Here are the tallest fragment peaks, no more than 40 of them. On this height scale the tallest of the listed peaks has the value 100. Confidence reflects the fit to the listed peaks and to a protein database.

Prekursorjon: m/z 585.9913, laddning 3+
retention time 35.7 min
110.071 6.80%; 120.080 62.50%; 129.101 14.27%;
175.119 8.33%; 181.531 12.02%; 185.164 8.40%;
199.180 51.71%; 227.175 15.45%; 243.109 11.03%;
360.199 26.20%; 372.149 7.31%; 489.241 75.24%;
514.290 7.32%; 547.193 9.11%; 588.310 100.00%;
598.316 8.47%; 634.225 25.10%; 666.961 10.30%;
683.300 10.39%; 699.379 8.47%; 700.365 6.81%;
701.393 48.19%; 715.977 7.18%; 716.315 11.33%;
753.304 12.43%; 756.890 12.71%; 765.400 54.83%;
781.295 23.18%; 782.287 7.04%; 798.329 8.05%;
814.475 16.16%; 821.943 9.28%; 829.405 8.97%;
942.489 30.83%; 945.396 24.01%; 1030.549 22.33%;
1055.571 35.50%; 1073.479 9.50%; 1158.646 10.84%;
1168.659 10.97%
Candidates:
  LLNQEKSELLVEQGR [99%]
Elemental formula: C75H130N22O26 | Theoretical neutral mass: 1754.9527 Da | Error: -0.3 ppm | Species: Homo sapiens | Measured neutral mass: 1754.952 Da | Order taken from the database: N3-E5, S7-E8, Q13-G14
Ion assignments: y1 (175.119); a2 (199.180); b2 (227.175); int. NQ (243.109); y3 (360.199); int. NQE (372.149); y4 (489.241); y5 (588.310); b5 (598.316); y12-18^2 (699.379); y6 (701.393); y13-17^2 (756.890); y13^2 (765.400); y7 (814.475); y14^2 (821.943); b8 (942.489); y9 (1030.549); b9 (1055.571); y10 (1158.646); b10 (1168.659)
Further peaks fit a co-eluting peptide: C(+57.02)RDDSFFGETSHNYHKFDSEYER, 5+, precursor 586.05. Ions: b4 (547.193); b5 (634.225); y5 (683.300); b6 (781.295); y6 (798.329); y7 (945.396)

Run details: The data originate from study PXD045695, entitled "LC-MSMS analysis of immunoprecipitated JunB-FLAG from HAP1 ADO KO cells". organism=Homo sapiens. Sample details: strain: HAP1; material: cells; genotype: ADO knockout, transfected with JUNB-FLAG plasmid; health: chronic myelogenous leukemia derived cell line; treatment: non-targeting control siRNA; dose: 25 nM siRNA; medium: IMDM; extract: JUNB-FLAG immunoprecipitation (Flag-Trap), Arg-C digest. Spectra were recorded on Orbitrap Eclipse using HCD fragmentation.